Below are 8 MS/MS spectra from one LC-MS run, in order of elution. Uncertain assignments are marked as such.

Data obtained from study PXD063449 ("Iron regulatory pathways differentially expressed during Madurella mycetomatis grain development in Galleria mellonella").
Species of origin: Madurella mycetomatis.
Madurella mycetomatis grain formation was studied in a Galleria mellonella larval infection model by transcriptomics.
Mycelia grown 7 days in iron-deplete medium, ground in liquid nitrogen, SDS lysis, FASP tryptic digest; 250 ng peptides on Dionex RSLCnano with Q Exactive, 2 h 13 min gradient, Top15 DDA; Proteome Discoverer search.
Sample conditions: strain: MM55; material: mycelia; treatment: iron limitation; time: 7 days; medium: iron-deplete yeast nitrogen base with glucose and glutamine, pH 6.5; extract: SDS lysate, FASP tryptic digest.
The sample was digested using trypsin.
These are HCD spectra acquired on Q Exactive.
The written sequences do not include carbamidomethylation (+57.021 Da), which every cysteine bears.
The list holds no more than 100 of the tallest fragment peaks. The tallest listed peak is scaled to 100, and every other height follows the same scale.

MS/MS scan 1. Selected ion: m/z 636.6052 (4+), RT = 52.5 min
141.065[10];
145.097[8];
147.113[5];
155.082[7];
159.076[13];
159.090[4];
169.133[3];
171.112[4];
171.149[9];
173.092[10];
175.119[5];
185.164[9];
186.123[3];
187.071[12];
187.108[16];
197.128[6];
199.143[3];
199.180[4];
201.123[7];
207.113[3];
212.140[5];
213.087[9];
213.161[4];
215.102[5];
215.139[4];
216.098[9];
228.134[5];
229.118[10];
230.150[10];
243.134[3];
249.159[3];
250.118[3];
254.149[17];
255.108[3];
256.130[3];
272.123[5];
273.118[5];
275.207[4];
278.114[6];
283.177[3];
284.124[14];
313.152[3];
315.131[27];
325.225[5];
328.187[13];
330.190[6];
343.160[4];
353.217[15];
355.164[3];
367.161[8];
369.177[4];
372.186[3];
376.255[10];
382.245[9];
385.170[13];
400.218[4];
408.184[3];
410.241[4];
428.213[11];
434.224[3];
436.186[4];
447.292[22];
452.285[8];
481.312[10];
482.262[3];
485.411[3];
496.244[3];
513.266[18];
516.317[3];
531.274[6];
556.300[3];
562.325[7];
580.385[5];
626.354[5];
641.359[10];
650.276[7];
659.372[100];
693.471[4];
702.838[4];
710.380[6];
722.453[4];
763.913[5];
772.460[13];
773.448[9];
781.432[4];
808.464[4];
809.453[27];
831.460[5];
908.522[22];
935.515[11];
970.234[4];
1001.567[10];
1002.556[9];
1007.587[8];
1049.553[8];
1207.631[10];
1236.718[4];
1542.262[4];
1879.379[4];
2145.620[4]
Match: GEQLKPGVVVIDVGTNYIPDATKK via the M+2 peak [99%]
Ions assigned: 145.097 int. AT-CO, 147.113 y1+, 155.082 int. PG, 159.076 a2+, 171.149 int. VV-CO, 173.092 int. AT, 185.164 int. VI-CO, 187.071 b2+, 187.108 int. DV-CO, 199.143 int. VV, 201.123 int. ID-CO, 212.140 int. TK-H2O, 213.087 int. PD, 213.161 int. VI, 215.102 int. DV, 216.098 int. TN, 229.118 int. ID, 230.150 int. TK, 250.118 int. NY-CO, 254.149 int. PGV, 255.108 int. GTN-H2O, 272.123 int. DVG, 273.118 int. GTN, 275.207 y2+, 278.114 int. NY, 283.177 int. KPG, 284.124 int. PDA, 315.131 b3+, 328.187 int. VID, 330.190 y6++, 353.217 int. PGVV, 372.186 int. VGTN, 376.255 y3+, 382.245 int. KPGV, 385.170 int. PDAT, 400.218 a4+, 428.213 b4+, 436.186 int. GTNY, 447.292 y4+, 452.285 int. PGVVV, 513.266 int. PDATK, 556.300 b5+, 562.325 y5+, 641.359 y6-H2O+, 659.372 y6+, 710.380 b7+, 772.460 y7+, 809.453 b8+, 908.522 b9+, 935.515 y8+, 1007.587 b10+, 1049.553 y9+, 1207.631 y11+

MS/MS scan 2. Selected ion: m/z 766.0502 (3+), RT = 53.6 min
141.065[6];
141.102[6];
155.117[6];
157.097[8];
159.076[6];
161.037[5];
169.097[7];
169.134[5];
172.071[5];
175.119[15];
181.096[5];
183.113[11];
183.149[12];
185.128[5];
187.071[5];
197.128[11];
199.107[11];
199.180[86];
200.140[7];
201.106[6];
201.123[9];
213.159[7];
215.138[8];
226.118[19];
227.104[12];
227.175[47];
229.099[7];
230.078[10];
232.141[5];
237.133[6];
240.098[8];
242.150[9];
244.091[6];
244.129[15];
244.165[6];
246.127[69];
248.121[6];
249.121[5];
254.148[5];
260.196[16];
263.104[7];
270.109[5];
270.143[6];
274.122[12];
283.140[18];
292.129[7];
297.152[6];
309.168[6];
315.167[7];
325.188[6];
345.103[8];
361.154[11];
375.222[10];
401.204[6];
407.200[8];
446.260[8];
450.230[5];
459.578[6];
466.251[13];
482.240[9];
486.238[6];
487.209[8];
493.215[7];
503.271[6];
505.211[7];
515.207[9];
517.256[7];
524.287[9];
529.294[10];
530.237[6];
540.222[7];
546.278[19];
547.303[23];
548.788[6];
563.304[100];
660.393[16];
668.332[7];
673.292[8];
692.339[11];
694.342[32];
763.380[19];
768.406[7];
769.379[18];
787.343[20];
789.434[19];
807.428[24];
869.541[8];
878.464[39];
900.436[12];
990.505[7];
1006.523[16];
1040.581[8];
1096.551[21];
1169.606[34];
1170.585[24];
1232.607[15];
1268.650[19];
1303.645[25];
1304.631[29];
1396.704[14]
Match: CLSGSPANLQVYQAIMPPHGR [99%]
Ions assigned: 175.119 y1+, 232.141 y2+, 246.127 a2+, 274.122 b2+, 283.140 int. PAN, 361.154 b3+, 466.251 y4+, 505.211 b5+, 546.278 y5-NH3+, 563.304 y5+, 673.292 b7+, 694.342 y6+, 787.343 b8+, 807.428 y7+, 878.464 y8+, 900.436 b9+, 1006.523 y9+, 1169.606 y10+, 1268.650 y11+, 1396.704 y12+

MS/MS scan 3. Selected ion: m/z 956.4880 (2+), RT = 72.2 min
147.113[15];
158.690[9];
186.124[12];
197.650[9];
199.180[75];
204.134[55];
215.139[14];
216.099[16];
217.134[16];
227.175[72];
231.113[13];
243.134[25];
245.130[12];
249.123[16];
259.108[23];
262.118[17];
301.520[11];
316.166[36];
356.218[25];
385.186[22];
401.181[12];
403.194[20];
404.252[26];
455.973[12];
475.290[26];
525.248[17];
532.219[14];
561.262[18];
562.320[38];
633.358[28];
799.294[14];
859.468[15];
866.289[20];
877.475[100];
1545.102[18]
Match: LLEFNTGQMPFASASIGK via the M+1 peak [98%]
Ions assigned: 147.113 y1+, 186.124 y2-H2O+, 199.180 a2+, 204.134 y2+, 215.139 int. LE-CO, 216.099 int. NT, 217.134 int. PF-CO, 227.175 b2+, 243.134 int. LE, 245.130 int. PF, 262.118 int. FN, 316.166 int. PFA, 356.218 b3+, 401.181 int. NTGQ, 404.252 y4+, 475.290 y5+, 562.320 y6+, 633.358 y7+, 859.468 y9-H2O+, 877.475 y9+

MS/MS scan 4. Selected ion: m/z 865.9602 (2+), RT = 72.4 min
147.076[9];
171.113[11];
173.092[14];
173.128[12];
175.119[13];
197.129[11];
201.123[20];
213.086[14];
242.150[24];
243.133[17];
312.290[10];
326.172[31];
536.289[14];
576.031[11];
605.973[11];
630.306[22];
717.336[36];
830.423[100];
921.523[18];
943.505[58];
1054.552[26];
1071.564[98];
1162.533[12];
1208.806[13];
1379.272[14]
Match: KGESDISILQLETAVGA [90%]
Ions assigned: 147.076 y2+, 171.113 int. AV, 173.092 int. TA, 173.128 int. IS-CO, 201.123 int. IS, 242.150 int. LQ, 243.133 int. LE, 536.289 b10++, 630.306 b6+, 717.336 b7+, 830.423 b8+, 943.505 b9+, 1054.552 b10-NH3+, 1071.564 b10+

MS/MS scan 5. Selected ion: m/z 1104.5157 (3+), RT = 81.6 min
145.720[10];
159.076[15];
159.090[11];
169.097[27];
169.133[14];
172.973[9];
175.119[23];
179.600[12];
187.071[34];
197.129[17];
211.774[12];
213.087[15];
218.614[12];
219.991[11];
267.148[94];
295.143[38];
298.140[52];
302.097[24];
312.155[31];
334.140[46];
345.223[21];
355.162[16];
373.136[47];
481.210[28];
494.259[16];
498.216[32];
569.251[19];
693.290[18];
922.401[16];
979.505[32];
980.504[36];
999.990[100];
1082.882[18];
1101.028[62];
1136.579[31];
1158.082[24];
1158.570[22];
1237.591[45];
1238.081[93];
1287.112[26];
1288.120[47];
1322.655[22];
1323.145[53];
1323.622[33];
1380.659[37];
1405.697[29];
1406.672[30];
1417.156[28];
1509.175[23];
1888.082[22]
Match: FFADADAVCISDNYWLGTERPCLTYGLR via the M+1 peak [90%]
Ions assigned: 159.090 immonium W, 175.119 y1+, 267.148 a2+, 295.143 b2+, 302.097 int. DAD, 334.140 int. FAD, 345.223 y3+, 373.136 int. ADAD, 481.210 b4+, 979.505 y8+, 980.504 y8+ isotope, 999.990 y16++, 1101.028 y18++, 1237.591 y20++, 1287.112 y21++, 1322.655 y22++, 1405.697 y12-NH3+, 1406.672 y24-H2O++

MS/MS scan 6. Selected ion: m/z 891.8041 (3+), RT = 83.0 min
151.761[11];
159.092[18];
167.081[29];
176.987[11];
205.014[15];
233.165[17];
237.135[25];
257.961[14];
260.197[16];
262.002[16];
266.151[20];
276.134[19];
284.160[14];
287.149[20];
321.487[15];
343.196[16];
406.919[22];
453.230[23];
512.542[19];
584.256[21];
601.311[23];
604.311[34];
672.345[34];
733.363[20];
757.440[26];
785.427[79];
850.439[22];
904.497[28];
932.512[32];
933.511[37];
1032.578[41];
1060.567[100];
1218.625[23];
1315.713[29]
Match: FRAPEALFQPSVLGLESGGIHVTTF [90%]
Ions assigned: 266.151 int. PSV-H2O, 284.160 int. PSV, 287.149 b2-NH3+, 601.311 b5+, 604.311 y5+, 672.345 b6+, 757.440 a7+, 785.427 b7+, 932.512 b8+, 933.511 b8+ isotope, 1060.567 b9+

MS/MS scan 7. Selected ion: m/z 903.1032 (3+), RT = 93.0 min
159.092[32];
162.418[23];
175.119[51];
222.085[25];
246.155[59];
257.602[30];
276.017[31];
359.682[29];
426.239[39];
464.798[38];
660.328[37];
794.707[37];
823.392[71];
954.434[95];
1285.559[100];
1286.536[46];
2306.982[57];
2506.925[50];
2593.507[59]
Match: GGSWVVVDPTINPVAMEMYADVEAR via the M+1 peak [90%]
Ions assigned: 159.092 immonium W, 175.119 y1+, 246.155 y2+, 660.328 y6+, 823.392 y7+, 954.434 y8+, 1285.559 y11+

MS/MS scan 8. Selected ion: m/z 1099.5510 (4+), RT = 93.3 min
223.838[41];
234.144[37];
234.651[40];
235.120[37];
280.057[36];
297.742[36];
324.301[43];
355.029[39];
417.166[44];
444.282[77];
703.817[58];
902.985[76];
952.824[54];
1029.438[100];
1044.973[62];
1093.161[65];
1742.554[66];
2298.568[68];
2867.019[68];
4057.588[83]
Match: ELREDEGAEYDQLIEINLSELEPHINGPFTPDLATPISK via the M+2 peak [60%]
Ions assigned: 234.144 y2+, 444.282 y4+, 902.985 y17++, 1029.438 b9+